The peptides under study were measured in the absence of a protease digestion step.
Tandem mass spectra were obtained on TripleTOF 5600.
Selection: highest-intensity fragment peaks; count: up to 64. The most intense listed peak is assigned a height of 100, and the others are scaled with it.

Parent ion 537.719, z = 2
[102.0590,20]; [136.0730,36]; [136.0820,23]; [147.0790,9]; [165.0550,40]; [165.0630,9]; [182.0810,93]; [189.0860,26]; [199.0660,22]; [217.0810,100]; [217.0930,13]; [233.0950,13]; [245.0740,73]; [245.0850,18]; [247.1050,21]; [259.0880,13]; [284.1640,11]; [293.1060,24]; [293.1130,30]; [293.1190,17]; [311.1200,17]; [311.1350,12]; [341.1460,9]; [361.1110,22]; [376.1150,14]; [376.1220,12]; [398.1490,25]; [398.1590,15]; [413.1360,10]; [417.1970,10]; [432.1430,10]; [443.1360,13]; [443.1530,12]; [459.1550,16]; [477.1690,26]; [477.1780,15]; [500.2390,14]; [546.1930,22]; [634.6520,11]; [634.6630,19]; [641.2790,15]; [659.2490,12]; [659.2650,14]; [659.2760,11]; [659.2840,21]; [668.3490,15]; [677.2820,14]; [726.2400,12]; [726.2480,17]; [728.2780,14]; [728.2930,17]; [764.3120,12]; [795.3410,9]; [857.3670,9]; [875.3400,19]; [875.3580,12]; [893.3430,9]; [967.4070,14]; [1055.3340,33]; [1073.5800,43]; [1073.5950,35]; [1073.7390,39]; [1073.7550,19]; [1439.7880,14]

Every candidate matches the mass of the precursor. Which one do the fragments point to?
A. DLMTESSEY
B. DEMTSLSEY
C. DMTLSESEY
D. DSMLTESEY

B, i.e. DEMTSLSEY. The number of matched b and y ions is 6 for A, 9 for B, 6 for C and 6 for D.

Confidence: confident
Peak assignments:
182.0810 y(1)
311.1200 y(2)
398.1590 y(3)
245.0740 b(2)
376.1150 b(3)
477.1690 b(4)
677.2820 b(6)
764.3120 b(7)
893.3430 b(8)
293.1130 y(2)-H2O
459.1550 b(4)-H2O
546.1930 b(5)-H2O
659.2650 b(6)-H2O
875.3400 b(8)-H2O
217.0810 a(2)
417.1970 int SLSE
136.0730 Y immonium